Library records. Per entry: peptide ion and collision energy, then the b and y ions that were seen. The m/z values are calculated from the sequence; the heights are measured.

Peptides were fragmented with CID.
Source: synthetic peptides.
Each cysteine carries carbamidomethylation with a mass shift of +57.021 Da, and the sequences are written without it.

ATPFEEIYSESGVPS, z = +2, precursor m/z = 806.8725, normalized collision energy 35
1410.64   100% b13;
788.38   33% b7;
951.45   27% b8;
825.36   24% y8;
662.30   20% y7;
1167.52   10% b10;
675.30   7% b6;
938.45   6% y9;
1038.48   4% b9;
1067.49   4% y10;
446.22   4% y5;
575.27   3% y6;
1254.55   2% b11;
1196.53   2% y11;
546.26   2% b5;
1311.57   2% b12;
417.21   1% b4;
359.19   1% y4;
302.17   1% y3;
1440.65   1% y13;
1343.60   1% y12

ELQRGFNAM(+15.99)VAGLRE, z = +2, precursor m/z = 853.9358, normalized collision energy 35
845.43   100% b7;
789.41   87% y14++;
780.41   83% b14++;
731.38   25% b6;
1180.58   20% y11;
702.36   17% b13++;
545.30   15% y5;
527.29   15% b4;
644.37   11% y6;
791.41   11% y7;
474.27   10% y4;
732.87   10% y13++;
1233.60   10% b11;
976.49   9% y9;
1162.57   9% b10;
916.46   7% b8;
1063.50   7% b9;
668.84   6% y12++;
1123.56   6% y10;
584.32   5% b5;
1403.71   5% b13;
617.31   4% b11++;
417.25   4% y3;
862.45   4% y8;
304.16   3% y2;
562.28   3% y10++;
532.25   3% b9++;
1290.63   2% b12;
371.19   2% b3;
423.22   1% b7++;
1559.81   1% b14;
396.21   1% y7++;
431.73   1% y8++;
1464.74   1% y13;
243.13   1% b2;
1336.68   1% y12

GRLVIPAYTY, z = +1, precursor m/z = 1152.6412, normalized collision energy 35
971.57   100% b9;
614.28   69% y5;
539.37   45% b5;
870.52   38% b8;
727.37   19% y6;
426.28   18% b4;
707.46   12% b7;
446.19   7% y3;
1095.62   6% y9;
517.23   3% y4;
636.42   3% b6;
327.21   2% b3;
826.43   1% y7;
939.52   1% y8

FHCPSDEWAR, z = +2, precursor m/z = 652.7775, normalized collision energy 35
1020.42   100% y8;
860.39   90% y7;
285.13   58% b2;
445.17   48% b3;
579.24   17% y9++;
561.28   10% y4;
510.71   8% y8++;
744.28   7% b6;
873.32   4% b7;
432.24   4% y3;
1130.44   4% b9;
530.20   2% b8++;
763.34   2% y6;
629.25   2% b5;
246.16   1% y2;
1157.48   1% y9;
676.30   1% y5;
1059.40   1% b8;
542.22   1% b4;
315.13   1% b5++;
338.66   1% y5++;
382.17   1% y6++;
437.16   1% b7++

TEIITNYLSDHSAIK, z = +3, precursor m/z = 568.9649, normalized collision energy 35
737.90   100% y13++;
681.36   47% y12++;
624.81   21% y11++;
231.10   20% b2;
344.18   6% b3;
802.42   3% y14++;
757.38   2% y7;
457.27   2% b4;
672.36   1% b6;
379.20   1% y7++;
870.47   1% y8;
435.74   1% y8++;
517.27   1% y9++;
835.42   1% b7;
555.32   1% y5;
558.31   1% b5;
418.27   1% y4;
670.35   1% y6;
779.89   1% b14++;
1033.53   1% y9;
687.83   1% b12++;
574.29   1% y10++;
260.20   1% y2;
644.31   1% b11++;
1248.62   1% y11;
1147.57   1% y10;
1150.56   1% b10;
209.64   1% y4++;
335.68   1% y6++;
1445.69   1% b13;
948.50   1% b8;
331.23   1% y3

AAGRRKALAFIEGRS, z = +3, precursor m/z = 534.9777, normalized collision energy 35
642.88   100% b12++;
749.44   64% b14++;
482.27   46% y9++;
319.17   32% y3;
708.37   16% y6;
561.30   15% y5;
578.36   15% b11++;
448.22   14% y4;
448.28   14% b9++;
779.40   13% y7;
671.39   11% b13++;
521.82   9% b10++;
320.70   7% b6++;
390.21   7% y7++;
512.31   6% b5;
412.76   6% b8++;
824.52   5% b8;
446.75   4% y8++;
356.20   4% b4;
356.22   4% b7++;
354.69   4% y6++;
963.53   4% y9;
256.66   4% b5++;
892.49   4% y8;
624.36   3% y11++;
711.44   3% b7;
640.40   3% b6;
1091.62   1% y10;
766.44   1% y14++;
546.31   1% y10++;
702.42   1% y12++;
262.15   1% y2;
200.10   1% b3;
281.15   1% y5++;
895.56   1% b9;
1042.63   1% b10;
1155.71   1% b11;
1341.78   1% b13;
160.09   1% y3++

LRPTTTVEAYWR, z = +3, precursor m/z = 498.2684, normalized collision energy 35
485.27   100% b9++;
449.75   78% b8++;
385.23   75% b7++;
724.34   74% y5;
524.26   60% y3;
595.30   48% y4;
769.46   32% b7;
412.21   30% y6++;
566.80   24% b10++;
361.20   22% y2;
670.39   21% b6;
362.67   21% y5++;
175.12   20% y1;
659.84   12% b11++;
367.25   10% b3;
462.73   10% y7++;
335.70   8% b6++;
569.34   8% b5;
690.36   5% y11++;
612.31   5% y10++;
468.29   4% b4;
823.41   4% y6;
298.15   4% y4++;
270.19   4% b2;
898.50   3% b8;
262.63   3% y3++;
513.26   2% y8++;
969.54   1% b9;
181.10   1% y2++;
285.17   1% b5++;
184.13   1% b3++;
1132.60   1% b10

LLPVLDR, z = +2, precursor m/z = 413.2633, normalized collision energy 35
300.18   100% y5++;
599.35   55% y5;
227.18   20% b2;
403.23   2% y3;
502.30   1% y4;
536.38   1% b5;
290.15   1% y2;
356.72   1% y6++;
324.23   1% b3;
175.12   1% y1;
423.30   1% b4;
651.41   1% b6;
712.44   1% y6

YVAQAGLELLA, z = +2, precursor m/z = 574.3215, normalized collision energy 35
945.50   100% b9;
703.38   65% b7;
445.27   55% y4;
832.42   54% b8;
686.41   39% y7;
462.23   36% b4;
316.22   27% y3;
533.27   26% b5;
558.35   24% y5;
814.47   22% y8;
615.37   19% y6;
590.29   14% b6;
334.18   13% b3;
203.14   12% y2;
263.14   9% b2;
1058.59   5% b10;
885.50   3% y9;
984.57   1% y10